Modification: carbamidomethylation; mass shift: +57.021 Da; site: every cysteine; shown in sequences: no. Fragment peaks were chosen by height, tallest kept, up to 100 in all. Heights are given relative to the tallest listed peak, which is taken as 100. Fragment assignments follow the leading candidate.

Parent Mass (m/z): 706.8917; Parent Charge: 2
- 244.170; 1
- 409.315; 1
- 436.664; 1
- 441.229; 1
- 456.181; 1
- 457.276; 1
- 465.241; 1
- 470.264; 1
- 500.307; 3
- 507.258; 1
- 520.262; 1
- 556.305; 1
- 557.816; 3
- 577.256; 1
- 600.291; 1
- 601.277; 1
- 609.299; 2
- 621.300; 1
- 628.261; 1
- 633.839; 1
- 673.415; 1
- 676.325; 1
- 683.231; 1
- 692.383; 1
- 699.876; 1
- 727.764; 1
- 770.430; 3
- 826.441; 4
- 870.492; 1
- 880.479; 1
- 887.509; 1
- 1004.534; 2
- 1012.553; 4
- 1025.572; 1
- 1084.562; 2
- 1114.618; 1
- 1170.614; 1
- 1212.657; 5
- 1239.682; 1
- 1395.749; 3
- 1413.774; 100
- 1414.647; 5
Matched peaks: y10 = 1212.657 | y9 = 1084.562 | b4 = 457.276 | b11^2+ = 633.839
Leading candidate: LSKQNEENLLPK
Probability correct: 0.85
Close rivals: other (0.15)
Theoretical neutral mass: 1411.7671 Da
Intensity explained: 6%
Source protein: Uronate isomerase (uxaC, Q8XAI7)
Location: 334-345
Taxon: Escherichia coli
Precursor neutral mass: 1411.769 Da
Peptide ends: one end was not made by the enzyme
Stretches of unproven order: L1-S2, N5-P11

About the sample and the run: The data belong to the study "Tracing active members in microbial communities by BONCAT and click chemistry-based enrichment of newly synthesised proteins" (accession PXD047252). Species listed for the study: Saccharomyces cerevisiae and Escherichia coli str. K-12 substr. W3110. Protease used: trypsin. Spectrometer: Bruker Daltonics timsTOF series.